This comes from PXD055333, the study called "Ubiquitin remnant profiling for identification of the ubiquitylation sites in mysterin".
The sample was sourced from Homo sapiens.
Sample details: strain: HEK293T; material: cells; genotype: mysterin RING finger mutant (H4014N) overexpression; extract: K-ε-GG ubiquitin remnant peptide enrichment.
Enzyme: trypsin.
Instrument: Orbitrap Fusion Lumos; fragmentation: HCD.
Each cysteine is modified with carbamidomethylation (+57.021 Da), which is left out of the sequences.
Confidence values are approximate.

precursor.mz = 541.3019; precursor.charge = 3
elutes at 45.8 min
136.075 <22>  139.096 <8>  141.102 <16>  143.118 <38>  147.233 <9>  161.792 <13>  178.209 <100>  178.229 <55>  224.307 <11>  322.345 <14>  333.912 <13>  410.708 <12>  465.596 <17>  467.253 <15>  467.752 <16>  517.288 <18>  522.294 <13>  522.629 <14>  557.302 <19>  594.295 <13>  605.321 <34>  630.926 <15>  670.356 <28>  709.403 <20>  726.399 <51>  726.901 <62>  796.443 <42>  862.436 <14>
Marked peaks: y6 709.403; y7 +S 796.443; y8++ +H 467.253; y10++ +YI 605.321; y11++ +K[GG] 726.399; y12+++ +L 522.294; a2 143.118; Imm-Y 136.075; y8++ iso1 467.752; y12+++ iso1 522.629; y11++ iso1 726.901
Putative peptide: GLK[GG]YIHSANVLHR
ID confidence: 90%
Not ruled out: nothing close
Modified residues: a diglycine remnant of ubiquitin on K3; Monoisotopic mass: 1620.8849 Da; Matched intensity: 47%; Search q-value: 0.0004; Residues the ladder does not order: Y4-I5, A8-R13